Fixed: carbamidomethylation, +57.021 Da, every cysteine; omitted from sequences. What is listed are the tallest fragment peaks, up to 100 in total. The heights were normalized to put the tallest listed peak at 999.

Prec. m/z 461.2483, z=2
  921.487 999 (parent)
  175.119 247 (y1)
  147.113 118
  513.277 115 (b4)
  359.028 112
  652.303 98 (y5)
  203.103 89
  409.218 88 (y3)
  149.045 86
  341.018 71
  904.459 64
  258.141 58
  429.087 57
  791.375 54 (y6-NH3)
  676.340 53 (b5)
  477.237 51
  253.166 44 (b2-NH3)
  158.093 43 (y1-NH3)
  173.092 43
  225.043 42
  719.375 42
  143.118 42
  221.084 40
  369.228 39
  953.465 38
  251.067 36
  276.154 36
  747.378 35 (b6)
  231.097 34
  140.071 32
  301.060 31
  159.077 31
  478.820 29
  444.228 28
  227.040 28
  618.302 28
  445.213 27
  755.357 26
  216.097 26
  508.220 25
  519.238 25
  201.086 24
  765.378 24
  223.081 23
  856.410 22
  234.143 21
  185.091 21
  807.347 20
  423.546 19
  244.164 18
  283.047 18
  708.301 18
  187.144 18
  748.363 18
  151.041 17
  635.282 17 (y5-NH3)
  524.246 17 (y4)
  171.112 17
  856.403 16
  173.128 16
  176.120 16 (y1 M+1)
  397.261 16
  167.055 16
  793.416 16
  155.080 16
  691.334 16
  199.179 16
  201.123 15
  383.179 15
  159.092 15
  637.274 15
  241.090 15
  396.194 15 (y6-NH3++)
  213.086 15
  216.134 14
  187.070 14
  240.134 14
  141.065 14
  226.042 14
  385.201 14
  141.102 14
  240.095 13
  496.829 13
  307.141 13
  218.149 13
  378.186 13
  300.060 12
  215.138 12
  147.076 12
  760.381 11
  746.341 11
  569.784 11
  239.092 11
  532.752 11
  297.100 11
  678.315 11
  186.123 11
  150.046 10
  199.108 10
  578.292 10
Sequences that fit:
1. LRQDYAR (99%)
Modified residues: none
Mass error: -0.8 ppm
Matched intensity: 45%
Backbone bonds with an ion: 5 of 6
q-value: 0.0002
From protein: Kinectin (KTN1, Q86UP2)
Protein's organism: Homo sapiens
Measured neutral mass: 920.482 Da
Order not fixed by the main ion series: L1-R2

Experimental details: Sample organism: Homo sapiens. Sample details: material: laser-microdissected glomeruli (FFPE kidney biopsy); clinical group: C3 glomerulonephritis. Peptides were generated by digestion with trypsin.